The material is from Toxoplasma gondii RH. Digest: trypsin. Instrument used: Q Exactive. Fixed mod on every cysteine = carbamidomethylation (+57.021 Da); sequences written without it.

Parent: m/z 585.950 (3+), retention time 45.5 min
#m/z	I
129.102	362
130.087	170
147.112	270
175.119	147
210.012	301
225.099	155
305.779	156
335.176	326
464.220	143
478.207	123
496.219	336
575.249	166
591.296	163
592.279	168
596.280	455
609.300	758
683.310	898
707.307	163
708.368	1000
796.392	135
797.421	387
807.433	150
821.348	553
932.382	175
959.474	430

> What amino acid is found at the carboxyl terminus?
That is lysine (K).

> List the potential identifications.
N[Deamidated]GVSHLVVQNDQEGMK
Estimated confidence: 0.98
Other candidates: none found

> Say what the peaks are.
708.368 → b(7)
609.300 → b(6)
821.348 → y(7)
129.102 → y(1)-H2O
496.219 → b(5)
335.176 → y(3)
147.112 → y(1)
932.382 → y(8)-NH3
130.087 → y(1)-NH3
592.279 → y(5)
575.249 → y(5)-NH3
591.296 → b(6)-H2O
707.307 → y(6)
225.099 → int SH
807.433 → b(8)
464.220 → y(4)
478.207 → b(5)-H2O

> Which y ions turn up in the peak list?
y1, y3, y4, y5, y6 and y7.

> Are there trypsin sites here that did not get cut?
Missed cleavages: none.

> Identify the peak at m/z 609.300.
m/z 609.300 is identified as b(6), representing the first 6 residues (NGVSHL), charge 1+.

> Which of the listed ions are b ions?
b5, b6, b7 and b8.